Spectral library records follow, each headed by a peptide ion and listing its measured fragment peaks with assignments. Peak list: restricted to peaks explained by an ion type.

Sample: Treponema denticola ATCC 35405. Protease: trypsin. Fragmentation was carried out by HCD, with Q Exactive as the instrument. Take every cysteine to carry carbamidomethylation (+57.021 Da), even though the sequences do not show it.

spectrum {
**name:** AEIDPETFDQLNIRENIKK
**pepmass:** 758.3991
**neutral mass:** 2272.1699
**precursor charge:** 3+
mass	rel. int.	assignment
120.081	0.08	immonium F
129.102	0.47	y(1)-H2O+
130.086	0.10	y(1)-NH3+
147.113	0.16	y(1)+
173.092	0.85	a(2)+
185.092	0.10	int(DP-CO)
199.108	0.25	int(PE-CO)
201.087	1.00	b(2)+
201.123	0.08	int(ID-CO)
203.103	0.06	int(ET-CO)
213.087	0.12	int(DP)
227.103	0.35	int(PE)
229.119	0.09	int(ID)
231.098	0.12	int(ET)
257.197	0.05	y(2)-H2O+
275.207	0.19	y(2)+
310.140	0.09	int(PET-H2O)
314.170	0.05	b(3)+
328.151	0.19	int(PET)
342.129	0.09	int(DPE)
429.201	0.05	b(4)+
443.175	0.05	int(DPET)
590.246	0.12	int(PETFD)
628.383	0.07	y(10)++
787.480	0.08	y(6)+
809.950	0.15	y(13)++
874.471	0.06	y(14)++
914.491	0.06	y(15)-NH3++
922.998	0.24	y(15)++
1014.607	0.12	y(8)+
1127.687	0.11	y(9)+
1238.729	0.06	y(10)-NH3+
1255.750	0.11	y(10)+
1370.778	0.09	y(11)+
1517.849	0.06	y(12)+
1618.893	0.05	y(13)+
}
Conf.: 0.99

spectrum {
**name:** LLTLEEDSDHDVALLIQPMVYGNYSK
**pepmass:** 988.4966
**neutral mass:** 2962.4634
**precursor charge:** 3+
mass	rel. int.	assignment
129.102	0.15	y(1)-H2O+
136.076	0.26	immonium Y
147.113	0.15	y(1)+
187.144	0.17	int(LT-CO)
199.181	1.00	a(2)+
201.106	0.22	int(PM-CO)
215.139	0.22	int(LT)
227.176	0.90	b(2)+
229.101	0.47	int(PM)
234.145	0.25	y(2)+
242.150	0.16	int(IQ)
310.213	0.29	b(3)-H2O+
328.169	0.31	int(PMV)
328.223	0.28	b(3)+
335.135	0.23	int(YGN)
340.259	0.12	int(LLI)
397.211	0.18	y(3)+
423.296	0.18	b(4)-H2O+
511.252	0.15	y(4)+
568.274	0.50	y(5)+
584.776	0.14	y(10)-H2O++
625.780	0.11	b(11)-H2O++
634.787	0.14	b(11)++
662.297	0.10	int(PMVYGN)
684.319	0.14	b(12)++
710.833	0.14	b(13)-H2O++
719.838	0.14	b(13)++
731.337	0.59	y(6)+
830.405	0.28	y(7)+
961.446	0.15	y(8)+
1041.467	0.11	y(9)-NH3+
1058.499	0.91	y(9)+
1168.548	0.11	y(10)-H2O+
1169.535	0.25	y(10)-NH3+
1268.566	0.29	b(11)+
1367.635	0.23	b(12)+
1438.672	0.68	b(13)+
1551.754	0.34	b(14)+
1664.844	0.12	b(15)+
}
Conf.: 0.99

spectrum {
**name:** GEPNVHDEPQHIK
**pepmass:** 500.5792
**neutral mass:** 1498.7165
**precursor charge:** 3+
mass	rel. int.	assignment
129.102	0.91	y(1)-H2O+
130.086	0.30	y(1)-NH3+
147.113	0.53	y(1)+
159.077	1.00	a(2)+
187.072	0.38	b(2)+
260.197	0.18	y(2)+
311.171	0.23	int(PNV)
363.177	0.17	int(PQH)
382.137	0.10	int(HDE)
397.256	0.21	y(3)+
448.227	0.10	int(PNVH)
466.204	0.06	int(NVHD)
476.260	0.08	int(PQHI)
502.251	0.20	y(8)++
563.257	0.14	int(PNVHD)
622.368	0.35	y(5)+
692.300	0.18	int(PNVHDE)
733.405	0.08	y(6)-H2O+
751.405	0.07	y(6)+
866.438	0.21	y(7)+
1003.495	0.18	y(8)+
}
Conf.: 0.99

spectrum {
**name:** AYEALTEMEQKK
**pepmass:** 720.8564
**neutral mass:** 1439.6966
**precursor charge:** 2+
mass	rel. int.	assignment
129.102	0.45	y(1)-H2O+
130.087	0.09	y(1)-NH3+
136.076	0.73	immonium Y
147.113	0.17	y(1)+
157.134	0.04	int(AL-CO)
173.092	0.05	int(EA-CO)
185.128	0.04	int(AL)
197.129	0.04	int(LT-H2O)
201.087	0.14	int(EA)
203.103	0.06	int(TE-CO)
207.113	1.00	a(2)+
215.139	0.04	int(LT)
231.097	0.08	int(TE)
235.108	0.56	b(2)+
240.097	0.03	int(EQ-H2O)
257.161	0.07	int(QK)
258.108	0.06	int(EQ)
261.090	0.07	int(EM)
265.118	0.05	int(YE-CO)
275.208	0.10	y(2)+
293.113	0.11	int(YE)
362.140	0.04	int(TEM)
364.151	0.33	b(3)+
385.255	0.07	y(3)-H2O+
386.242	0.08	y(3)-NH3+
389.148	0.07	int(MEQ)
403.267	0.10	y(3)+
435.187	0.10	b(4)+
491.184	0.04	int(TEME)
514.300	0.04	y(4)-H2O+
532.310	0.05	y(4)+
663.353	0.12	y(5)+
792.391	0.10	y(6)+
893.442	0.30	y(7)+
1006.528	0.15	y(8)+
1077.564	0.13	y(9)+
1188.594	0.03	y(10)-H2O+
1206.603	0.10	y(10)+
}
Conf.: 0.99

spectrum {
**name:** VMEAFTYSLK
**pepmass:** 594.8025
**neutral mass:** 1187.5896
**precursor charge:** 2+
mass	rel. int.	assignment
120.081	0.64	immonium F
129.102	0.43	y(1)-H2O+
130.086	0.16	y(1)-NH3+
136.076	0.31	immonium Y
147.113	0.29	y(1)+
173.092	0.05	int(EA-CO)
173.129	0.07	int(SL-CO)
183.113	0.06	int(SL-H2O)
191.118	0.04	int(AF-CO)
201.087	0.10	int(EA)
201.123	0.09	int(SL)
203.121	1.00	a(2)+
219.113	0.06	int(AF)
221.128	0.06	int(FT-CO)
231.116	0.27	b(2)+
233.095	0.12	int(ME-CO)
237.122	0.06	int(TY-CO)
249.124	0.10	int(FT)
251.103	0.06	int(YS)
260.197	0.15	y(2)+
261.091	0.18	int(ME)
265.118	0.08	int(TY)
302.151	0.08	int(AFT-H2O)
320.161	0.07	int(AFT)
330.145	0.04	int(EAF-H2O)
332.128	0.10	int(MEA)
334.140	0.10	int(TYS-H2O)
347.229	0.28	y(3)+
348.156	0.06	int(EAF)
352.151	0.08	int(TYS)
360.158	0.05	b(3)+
431.192	0.13	b(4)+
449.201	0.06	int(EAFT)
510.294	0.18	y(4)+
611.341	0.17	y(5)+
758.409	0.11	y(6)+
829.447	0.14	y(7)+
940.481	0.06	y(8)-H2O+
958.489	0.16	y(8)+
1089.526	0.04	y(9)+
}
Conf.: 0.99